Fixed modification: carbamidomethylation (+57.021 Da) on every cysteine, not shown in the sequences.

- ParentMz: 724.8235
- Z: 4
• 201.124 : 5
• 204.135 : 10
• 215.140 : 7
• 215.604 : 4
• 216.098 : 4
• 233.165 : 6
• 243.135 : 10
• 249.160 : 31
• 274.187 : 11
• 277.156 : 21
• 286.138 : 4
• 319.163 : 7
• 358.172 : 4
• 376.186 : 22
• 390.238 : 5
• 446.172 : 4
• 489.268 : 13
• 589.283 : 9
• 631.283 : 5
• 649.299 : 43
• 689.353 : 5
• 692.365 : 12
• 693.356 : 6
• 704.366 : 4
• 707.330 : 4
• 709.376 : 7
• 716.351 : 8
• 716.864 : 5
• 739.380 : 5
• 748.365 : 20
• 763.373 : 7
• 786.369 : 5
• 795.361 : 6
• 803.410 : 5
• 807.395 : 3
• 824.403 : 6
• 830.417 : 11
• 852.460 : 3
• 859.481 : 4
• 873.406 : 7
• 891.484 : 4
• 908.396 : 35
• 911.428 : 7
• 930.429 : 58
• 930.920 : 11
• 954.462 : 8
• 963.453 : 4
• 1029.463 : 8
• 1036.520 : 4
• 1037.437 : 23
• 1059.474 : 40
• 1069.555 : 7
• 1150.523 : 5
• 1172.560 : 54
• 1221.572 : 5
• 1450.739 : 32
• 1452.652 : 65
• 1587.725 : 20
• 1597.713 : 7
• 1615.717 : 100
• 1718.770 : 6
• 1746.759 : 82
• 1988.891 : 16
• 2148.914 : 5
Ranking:
1) IGDTWTRPHDTGDYMLECVCLGN(deam)GK 0.98
Modified residues: deamidation on N23 | Calculated monoisotopic mass: 2895.2626 Da | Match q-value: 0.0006 | Protein match: Fibronectin (fn1b, A2CEW3) | Protein's organism: Danio rerio | Neutral mass: 2895.265 Da
Peak labels: 204.135 [y2], 319.163 [y3], 376.186 [y4], 489.268 [y5], 649.299 [y6], 748.365 [y7], 908.396 [y8], 1037.437 [y9], 1150.523 [y10], 286.138 [b3], 830.417 [b7], 1452.652 [b13], 1615.717 [b14], 1746.759 [b15], 930.429 [b16++], 1988.891 [b17], 2148.914 [b18], 358.172 [y4-H2O], 1597.713 [b14-H2O], 1587.725 [a14], 1718.770 [a15], 215.140 [internal LE-CO], 243.135 [internal LE], 446.172 [internal CLGN(deam)]

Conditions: The sample was obtained from Danio rerio. Recorded for this sample: material: regenerating mandible tissue. Protease for the digest: trypsin. Acquired on Q Exactive HF. The software merged each recognised isotope cluster into one peak at charge 1.